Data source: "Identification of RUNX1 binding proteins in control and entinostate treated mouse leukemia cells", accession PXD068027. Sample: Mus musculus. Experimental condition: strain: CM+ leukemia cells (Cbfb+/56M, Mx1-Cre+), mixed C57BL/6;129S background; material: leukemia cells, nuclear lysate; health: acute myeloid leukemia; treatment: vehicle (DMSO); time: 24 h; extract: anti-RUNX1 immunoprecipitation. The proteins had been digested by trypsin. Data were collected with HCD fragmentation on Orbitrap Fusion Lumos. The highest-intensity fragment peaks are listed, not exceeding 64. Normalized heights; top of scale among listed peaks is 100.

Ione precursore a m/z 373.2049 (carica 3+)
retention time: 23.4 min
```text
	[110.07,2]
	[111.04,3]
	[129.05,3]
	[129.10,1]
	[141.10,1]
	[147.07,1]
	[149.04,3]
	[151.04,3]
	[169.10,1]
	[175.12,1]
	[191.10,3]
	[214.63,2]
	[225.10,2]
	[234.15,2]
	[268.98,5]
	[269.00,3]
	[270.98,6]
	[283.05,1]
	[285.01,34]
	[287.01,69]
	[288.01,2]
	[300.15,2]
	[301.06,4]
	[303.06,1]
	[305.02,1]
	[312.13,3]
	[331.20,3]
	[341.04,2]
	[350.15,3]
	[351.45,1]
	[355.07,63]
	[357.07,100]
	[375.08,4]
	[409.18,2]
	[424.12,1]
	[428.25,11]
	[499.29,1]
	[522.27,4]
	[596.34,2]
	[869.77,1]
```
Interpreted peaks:
234.15 y(2) +SK
331.20 y(3) +P
428.25 y(4) +P
214.63 y(4)^2+
499.29 y(5) +A
596.34 y(6) +P
225.10 b(2) +SH
312.13 b(3) +S
409.18 b(4) +P
522.27 b(5) +L
129.10 y(1)-18
110.07 imm H
Possible identities:
1) SHSPLPAPPSK (prob. 0.90)
Formula: C50H80N14O15 | Theoretical neutral mass: 1116.5928 Da | Matched intensity: 10% | Protein match: Serine/arginine-rich splicing factor 6 (Srsf6, Q3TWW8) | Measured neutral mass: 1116.593 Da | Residues whose order the peaks leave open: S1-H2, S10-K11